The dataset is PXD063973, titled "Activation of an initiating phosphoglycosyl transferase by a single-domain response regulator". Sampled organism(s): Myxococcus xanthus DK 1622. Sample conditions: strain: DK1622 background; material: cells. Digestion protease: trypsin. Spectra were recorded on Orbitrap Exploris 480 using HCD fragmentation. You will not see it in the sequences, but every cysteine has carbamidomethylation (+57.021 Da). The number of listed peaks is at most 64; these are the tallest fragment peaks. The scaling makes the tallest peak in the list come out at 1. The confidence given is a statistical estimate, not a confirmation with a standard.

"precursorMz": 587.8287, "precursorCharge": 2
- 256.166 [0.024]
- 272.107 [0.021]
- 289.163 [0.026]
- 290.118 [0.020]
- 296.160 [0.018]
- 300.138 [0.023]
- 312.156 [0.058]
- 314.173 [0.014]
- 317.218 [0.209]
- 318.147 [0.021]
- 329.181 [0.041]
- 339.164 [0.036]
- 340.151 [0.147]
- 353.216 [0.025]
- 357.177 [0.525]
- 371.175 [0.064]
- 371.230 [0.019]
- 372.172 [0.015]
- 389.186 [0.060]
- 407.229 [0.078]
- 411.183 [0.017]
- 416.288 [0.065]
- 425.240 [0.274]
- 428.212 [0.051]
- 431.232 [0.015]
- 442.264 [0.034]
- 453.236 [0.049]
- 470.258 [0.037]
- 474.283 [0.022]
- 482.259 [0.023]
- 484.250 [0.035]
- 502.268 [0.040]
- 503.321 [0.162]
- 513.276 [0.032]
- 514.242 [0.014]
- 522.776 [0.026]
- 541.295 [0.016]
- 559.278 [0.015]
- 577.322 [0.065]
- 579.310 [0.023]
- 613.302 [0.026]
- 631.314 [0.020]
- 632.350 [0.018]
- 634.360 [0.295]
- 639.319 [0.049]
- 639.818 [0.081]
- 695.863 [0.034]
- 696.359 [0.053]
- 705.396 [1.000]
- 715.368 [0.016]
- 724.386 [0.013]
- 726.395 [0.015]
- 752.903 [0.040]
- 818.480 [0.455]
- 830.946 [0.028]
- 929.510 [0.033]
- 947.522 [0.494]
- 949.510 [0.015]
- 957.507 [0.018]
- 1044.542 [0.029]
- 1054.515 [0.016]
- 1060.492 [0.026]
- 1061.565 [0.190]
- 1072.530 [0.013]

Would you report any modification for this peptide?
No modification to report.

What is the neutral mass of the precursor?
1173.643 Da, where the mass equals 2 times (m/z − 1.00728).

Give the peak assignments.
317.22 = y3 +IGK, 416.29 = y4 +V, 503.32 = y5 +S, 634.36 = y6 +M, 705.40 = y7 +A, 818.48 = y8 +I, 947.52 = y9 +E, 1061.57 = y10 +N, 357.18 = b3 +LNE, 470.26 = b4 +I, 541.30 = b5 +A, 929.51 = y9-H2O, 1044.54 = y10-NH3, 522.78 = y10-NH3 2+, 339.16 = b3-H2O, 340.15 = b3-NH3, 453.24 = b4-NH3, 329.18 = a3, 442.26 = a4, 579.31 = prec-NH3 2+, 272.11 = internal AMS-H2O, 290.12 = internal AMS, 296.16 = internal EIA-H2O, 300.14 = internal MSV-H2O, 314.17 = internal EIA, 318.15 = internal MSV, 389.19 = internal AMSV, 428.21 = internal NEIA, 431.23 = internal MSVI

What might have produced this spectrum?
{"LNEIAMSVIGK": "99%"}